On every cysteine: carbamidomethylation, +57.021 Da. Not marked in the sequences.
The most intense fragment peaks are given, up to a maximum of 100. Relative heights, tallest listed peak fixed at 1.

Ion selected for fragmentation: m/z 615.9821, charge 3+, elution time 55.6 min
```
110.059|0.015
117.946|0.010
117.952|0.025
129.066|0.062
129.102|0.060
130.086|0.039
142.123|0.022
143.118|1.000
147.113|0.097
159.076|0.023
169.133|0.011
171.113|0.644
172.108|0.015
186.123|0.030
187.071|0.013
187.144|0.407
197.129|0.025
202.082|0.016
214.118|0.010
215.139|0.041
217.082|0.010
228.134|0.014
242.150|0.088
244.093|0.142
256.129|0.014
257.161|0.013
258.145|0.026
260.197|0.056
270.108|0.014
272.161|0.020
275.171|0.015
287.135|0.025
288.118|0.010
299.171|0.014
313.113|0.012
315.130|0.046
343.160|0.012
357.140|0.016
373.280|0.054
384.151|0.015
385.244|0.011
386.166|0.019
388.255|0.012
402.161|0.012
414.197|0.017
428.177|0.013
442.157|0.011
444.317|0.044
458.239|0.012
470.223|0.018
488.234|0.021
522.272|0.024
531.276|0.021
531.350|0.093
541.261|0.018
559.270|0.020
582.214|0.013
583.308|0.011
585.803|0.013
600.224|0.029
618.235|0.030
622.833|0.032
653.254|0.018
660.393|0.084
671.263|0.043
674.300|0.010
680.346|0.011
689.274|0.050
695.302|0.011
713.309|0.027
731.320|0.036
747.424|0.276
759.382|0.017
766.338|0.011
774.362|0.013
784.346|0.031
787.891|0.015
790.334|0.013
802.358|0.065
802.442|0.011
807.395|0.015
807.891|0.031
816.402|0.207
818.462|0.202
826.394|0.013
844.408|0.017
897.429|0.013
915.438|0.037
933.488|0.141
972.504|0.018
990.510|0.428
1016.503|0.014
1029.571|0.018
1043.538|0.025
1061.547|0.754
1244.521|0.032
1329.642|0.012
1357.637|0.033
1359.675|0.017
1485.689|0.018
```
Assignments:
m/z 147.11: y(1) +K
m/z 275.17: y(2) +Q
m/z 388.26: y(3) +L
m/z 802.44: y(6) +REE
m/z 1029.57: y(8) +NL
m/z 622.83: y(10)++ +SQ
m/z 1359.68: y(11) +D
m/z 680.35: y(11)++
m/z 759.38: y(13)++ +SA
m/z 787.89: y(14)++ +G
m/z 816.40: y(15)++ +G
m/z 215.14: b(2) +TI
m/z 272.16: b(3) +G
m/z 1329.64: b(13)
m/z 129.10: y(1)-H2O
m/z 130.09: y(1)-NH3
m/z 257.16: y(2)-H2O
m/z 258.15: y(2)-NH3
m/z 807.40: y(15)-H2O++
m/z 807.89: y(15)-NH3++
m/z 197.13: b(2)-H2O
m/z 187.14: a(2)
ID: TIGGSADSQNLREELQK
Est. probability: 0.99
PTMs: none | Formula: C75H128N24O30 | Calculated mass: 1844.9228 Da | Share of listed intensity explained: 18% | From protein: Regulator of G-protein signaling 9-binding protein (RGS9BP, Q8MJG0) | Protein's organism: Bos taurus | Measured neutral mass: 1844.924 Da | Cleavage: one end was not made by the enzyme | Stretches of unproven order: T1-I2, S5-A6, S8-Q9, N10-L11, R12-E13

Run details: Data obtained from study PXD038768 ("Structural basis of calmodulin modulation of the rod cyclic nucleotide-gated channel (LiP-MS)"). Species sampled: Bos taurus. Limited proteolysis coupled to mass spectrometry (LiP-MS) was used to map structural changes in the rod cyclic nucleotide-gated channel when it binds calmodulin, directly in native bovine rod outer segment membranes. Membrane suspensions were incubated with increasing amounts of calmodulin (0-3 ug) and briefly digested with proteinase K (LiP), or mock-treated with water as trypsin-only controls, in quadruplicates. Sample details: material: rod outer segment membranes. The peptides come from proteins digested with trypsin. Note that the data were acquired on Orbitrap Exploris 480 with HCD fragmentation.